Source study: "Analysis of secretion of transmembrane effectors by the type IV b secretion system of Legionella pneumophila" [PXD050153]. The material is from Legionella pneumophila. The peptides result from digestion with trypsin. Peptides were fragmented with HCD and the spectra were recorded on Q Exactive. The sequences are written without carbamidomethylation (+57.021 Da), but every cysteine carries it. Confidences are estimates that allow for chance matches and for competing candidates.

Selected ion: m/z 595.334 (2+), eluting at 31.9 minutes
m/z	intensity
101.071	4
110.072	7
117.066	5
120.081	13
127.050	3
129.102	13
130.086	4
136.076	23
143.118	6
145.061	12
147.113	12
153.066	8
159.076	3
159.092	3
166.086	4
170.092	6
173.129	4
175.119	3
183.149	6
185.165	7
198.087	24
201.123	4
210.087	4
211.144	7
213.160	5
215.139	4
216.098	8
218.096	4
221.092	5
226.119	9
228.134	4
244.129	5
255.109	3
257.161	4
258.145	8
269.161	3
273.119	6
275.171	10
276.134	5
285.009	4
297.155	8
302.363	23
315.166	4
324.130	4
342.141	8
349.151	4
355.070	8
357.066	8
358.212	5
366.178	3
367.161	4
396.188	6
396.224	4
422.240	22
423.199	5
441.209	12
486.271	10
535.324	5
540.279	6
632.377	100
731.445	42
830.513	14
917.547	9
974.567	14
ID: GSAGSVVPLFQK (near certain, 99%)
Modifications: none
Chemical formula: C54H88N14O16
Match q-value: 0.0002
Measured neutral mass: 1188.653 Da
Order not shown by the fragments: G1-S2
Ions assigned:
147.113 → y1
275.171 → y2
422.240 → y3
535.324 → y4
632.377 → y5
731.445 → y6
830.513 → y7
917.547 → y8
974.567 → y9
145.061 → b2
216.098 → b3
273.119 → b4
129.102 → y1-H2O
130.086 → y1-NH3
257.161 → y2-H2O
258.145 → y2-NH3
127.050 → b2-H2O
198.087 → b3-H2O
255.109 → b4-H2O
342.141 → b5-H2O
441.209 → b6-H2O
540.279 → b7-H2O
117.066 → a2
159.076 → internal-SA
183.149 → internal-PL-CO
211.144 → internal-PL
226.119 → internal-GSV-H2O
244.129 → internal-GSV
276.134 → internal-FQ
315.166 → internal-AGSV
358.212 → internal-PLF
486.271 → internal-PLFQ
101.071 → immonium Q
120.081 → immonium F